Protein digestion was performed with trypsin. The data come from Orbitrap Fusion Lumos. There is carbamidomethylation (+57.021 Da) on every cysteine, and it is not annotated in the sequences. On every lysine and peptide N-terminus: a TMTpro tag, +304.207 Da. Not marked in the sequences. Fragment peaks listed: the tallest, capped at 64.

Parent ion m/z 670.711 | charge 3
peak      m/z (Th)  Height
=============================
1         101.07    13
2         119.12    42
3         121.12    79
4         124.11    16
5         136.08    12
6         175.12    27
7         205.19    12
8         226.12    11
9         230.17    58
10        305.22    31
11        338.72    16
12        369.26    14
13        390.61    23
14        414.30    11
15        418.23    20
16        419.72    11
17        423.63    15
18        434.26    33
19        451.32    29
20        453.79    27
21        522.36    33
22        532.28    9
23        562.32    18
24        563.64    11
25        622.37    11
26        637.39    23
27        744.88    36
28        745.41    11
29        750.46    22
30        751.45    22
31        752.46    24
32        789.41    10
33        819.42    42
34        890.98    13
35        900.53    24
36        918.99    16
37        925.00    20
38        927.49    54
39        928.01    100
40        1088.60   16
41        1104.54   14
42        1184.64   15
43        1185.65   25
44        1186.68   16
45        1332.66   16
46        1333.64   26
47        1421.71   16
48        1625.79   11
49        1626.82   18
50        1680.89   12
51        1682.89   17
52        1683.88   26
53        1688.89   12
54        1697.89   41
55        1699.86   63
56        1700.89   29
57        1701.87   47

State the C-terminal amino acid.
Lysine, symbol K.

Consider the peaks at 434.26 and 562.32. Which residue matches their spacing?
Spacing 128.06 -> glutamine (Q), residue mass 128.06.

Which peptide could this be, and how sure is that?
EQQEVADRLDAK
Estimated confidence: secure, 99%
Other possibilities: nothing close

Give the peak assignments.
451.32 [y1 +K] | 522.36 [y2 +A] | 637.39 [y3 +D] | 750.46 [y4 +L] | 453.79 [y5²⁺ +R] | 434.26 [b1 +E] | 562.32 [b2 +Q] | 819.42 [b4 +QE] | 1104.54 [b7 +VAD] | 744.88 [b10²⁺ +RLD] | 101.07 [Imm-Q] | 305.22 [whole tag]

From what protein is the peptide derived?
Serine hydrolase RBBP9 (Rbbp9, O88851), residues 145 to 156.

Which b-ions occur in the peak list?
b1, b2, b4, b7 and b10.

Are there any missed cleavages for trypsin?
1; cleavage was missed after R8.

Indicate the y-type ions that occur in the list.
y1, y2, y3, y4 and y5.